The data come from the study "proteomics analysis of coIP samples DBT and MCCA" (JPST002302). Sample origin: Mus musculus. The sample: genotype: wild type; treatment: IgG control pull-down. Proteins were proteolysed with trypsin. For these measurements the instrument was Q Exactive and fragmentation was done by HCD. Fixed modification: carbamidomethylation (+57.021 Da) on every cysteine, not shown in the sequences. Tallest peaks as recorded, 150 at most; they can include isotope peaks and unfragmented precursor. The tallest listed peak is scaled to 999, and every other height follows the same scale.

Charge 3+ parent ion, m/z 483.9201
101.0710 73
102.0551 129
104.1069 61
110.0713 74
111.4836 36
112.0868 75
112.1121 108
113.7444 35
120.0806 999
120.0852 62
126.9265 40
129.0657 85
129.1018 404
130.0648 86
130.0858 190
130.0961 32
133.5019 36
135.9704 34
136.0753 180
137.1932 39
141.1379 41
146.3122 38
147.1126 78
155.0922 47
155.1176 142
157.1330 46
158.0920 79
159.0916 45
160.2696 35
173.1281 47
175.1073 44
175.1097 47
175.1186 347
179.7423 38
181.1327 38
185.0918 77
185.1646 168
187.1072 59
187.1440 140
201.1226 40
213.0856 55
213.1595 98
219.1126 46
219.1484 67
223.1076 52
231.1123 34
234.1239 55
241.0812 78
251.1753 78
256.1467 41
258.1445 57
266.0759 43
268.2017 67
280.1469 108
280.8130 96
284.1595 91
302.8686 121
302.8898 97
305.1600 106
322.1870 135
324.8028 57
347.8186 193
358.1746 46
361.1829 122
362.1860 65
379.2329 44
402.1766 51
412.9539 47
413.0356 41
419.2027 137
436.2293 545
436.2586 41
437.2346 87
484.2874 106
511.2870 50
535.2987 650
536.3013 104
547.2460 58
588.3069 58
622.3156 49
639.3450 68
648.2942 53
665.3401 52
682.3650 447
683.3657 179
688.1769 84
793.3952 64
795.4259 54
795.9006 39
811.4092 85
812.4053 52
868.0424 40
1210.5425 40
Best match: (+26)-LKENQEFVNFR
Chance of being right: 0.85
Not ruled out: nothing close
Monoisotopic mass: 1448.7412 Da
Error: -1.9 ppm
Share of listed intensity explained: 51%
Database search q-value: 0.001
Protein match: Protein NipSnap homolog 2 (Nipsnap2, O55126)
Position in protein: 139-149
Taxon: Mus musculus
Fragment matches: Imm-F = 120.0806 | y4 = 535.2987 | y3 = 436.2293 | y5 = 682.3650 | y1 = 175.1186 | y5 M+1 = 683.3657 | y3-17 = 419.2027 | y2 = 322.1870 | Imm-E = 102.0551 | a1 = 112.1121 | y2-17 = 305.1600 | y4 M+1 = 536.3013 | y3 M+1 = 437.2346 | y6 = 811.4092 | y1-17 = 158.0920 | b2-17 = 251.1753 | Imm-R-17 = 112.0868 | Imm-Q = 101.0710 | b5 = 639.3450 | b2 = 268.2017 | y6-18 = 793.3952 | internal-KE = 258.1445 | y6 M+1 = 812.4053 | y5-17 = 665.3401 | b4 = 511.2870 | b5-17 = 622.3156 | b3-18 = 379.2329 | b4^2 = 256.1467